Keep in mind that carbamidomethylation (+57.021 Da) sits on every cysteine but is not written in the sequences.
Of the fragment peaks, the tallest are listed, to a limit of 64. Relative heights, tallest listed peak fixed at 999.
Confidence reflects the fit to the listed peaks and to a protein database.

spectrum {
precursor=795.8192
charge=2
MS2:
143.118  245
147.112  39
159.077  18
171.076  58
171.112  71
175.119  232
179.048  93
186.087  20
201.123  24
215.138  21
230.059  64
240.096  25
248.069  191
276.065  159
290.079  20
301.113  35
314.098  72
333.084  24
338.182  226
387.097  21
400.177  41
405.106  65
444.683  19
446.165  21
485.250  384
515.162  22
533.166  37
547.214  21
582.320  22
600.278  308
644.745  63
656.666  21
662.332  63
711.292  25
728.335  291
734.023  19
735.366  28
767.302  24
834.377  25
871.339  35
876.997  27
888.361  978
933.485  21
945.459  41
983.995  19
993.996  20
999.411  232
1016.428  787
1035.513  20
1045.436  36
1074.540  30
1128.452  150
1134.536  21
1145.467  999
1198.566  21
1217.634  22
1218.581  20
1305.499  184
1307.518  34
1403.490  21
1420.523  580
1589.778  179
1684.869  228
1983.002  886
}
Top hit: GLN[Deamidated]CEQCQDFYR, probability 99%
Modifications: deamidation on N3; Chemical formula: C65H95N19O24S2; Theoretical neutral mass: 1589.6239 Da; Order not fixed by the main ion series: none
Identified fragments: 143.12 -> a2; 171.11 -> b2; 175.12 -> y1; 248.07 -> internal N[Deamidated]C-CO; 276.07 -> internal N[Deamidated]C; 290.08 -> internal CE; 338.18 -> y2; 387.10 -> internal N[Deamidated]CE-H2O; 405.11 -> internal N[Deamidated]CE; 444.68 -> y6²⁺; 446.17 -> b4; 485.25 -> y3; 533.17 -> internal N[Deamidated]CEQ; 600.28 -> y4; 644.75 -> y9-NH3²⁺; 728.34 -> y5; 767.30 -> y11²⁺; 871.34 -> y6-NH3; 888.36 -> y6; 1016.43 -> y7; 1128.45 -> y8-NH3; 1145.47 -> y8; 1305.50 -> y9; 1403.49 -> y10-NH3; 1420.52 -> y10

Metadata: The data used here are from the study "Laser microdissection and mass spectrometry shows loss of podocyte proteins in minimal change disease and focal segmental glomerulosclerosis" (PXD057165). Source species: Homo sapiens. Conditions of this sample: material: kidney glomeruli (laser-microdissected, FFPE biopsy); clinical group: minimal change disease. The protease used was trypsin. Recorded on Q Exactive.